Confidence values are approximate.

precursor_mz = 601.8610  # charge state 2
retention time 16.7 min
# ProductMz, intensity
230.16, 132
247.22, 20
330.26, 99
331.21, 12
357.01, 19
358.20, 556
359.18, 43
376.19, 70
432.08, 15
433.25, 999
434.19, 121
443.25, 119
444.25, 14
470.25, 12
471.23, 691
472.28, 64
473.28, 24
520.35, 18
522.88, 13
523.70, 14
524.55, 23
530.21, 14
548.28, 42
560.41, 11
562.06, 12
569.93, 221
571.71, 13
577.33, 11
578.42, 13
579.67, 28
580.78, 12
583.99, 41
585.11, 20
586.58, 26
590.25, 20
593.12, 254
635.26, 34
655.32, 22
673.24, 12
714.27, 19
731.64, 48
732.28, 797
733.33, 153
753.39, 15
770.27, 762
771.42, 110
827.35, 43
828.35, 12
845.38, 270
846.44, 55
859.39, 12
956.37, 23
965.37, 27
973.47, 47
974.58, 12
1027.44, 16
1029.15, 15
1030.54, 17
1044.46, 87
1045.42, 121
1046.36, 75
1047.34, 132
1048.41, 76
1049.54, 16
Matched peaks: {"y1": 376.19, "y2": 433.25, "y3": 548.28, "y4": 635.26, "y5": 732.28, "y6": 845.38, "b1": 358.20, "b2": 471.23, "b4": 655.32, "b5": 770.27, "b6": 827.35, "a1": 330.26, "a2": 443.25, "prec-H2O++": 593.12, "y2 isotope": 434.19, "b2 isotope": 472.28, "y5 isotope": 733.33, "b5 isotope": 771.42, "y6 isotope": 846.44}
Leading candidate: [+229.1629]-QLPSDGK[+229.1629]
P(correct): 99%
Elemental formula: C47[13C]8H93N11[15N]2O16
Backbone bonds with an ion: 6 of 6
Organism: Homo sapiens
Neutral mass: 1201.707 Da

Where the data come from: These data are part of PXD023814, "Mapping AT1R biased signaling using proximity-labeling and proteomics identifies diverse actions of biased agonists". The origin of the sample is Homo sapiens. The sample: material: cells (streptavidin-enriched proximity-labeled proteins); genotype: doxycycline-inducible AT1R-APEX overexpression; extract: biotin-streptavidin enrichment; method: TMT multiplexed labeling, Orbitrap. Enzymatic digestion was performed using trypsin. Ion dissociation was performed by CID. Low-resolution MS/MS; allow 0.5 m/z on fragment masses.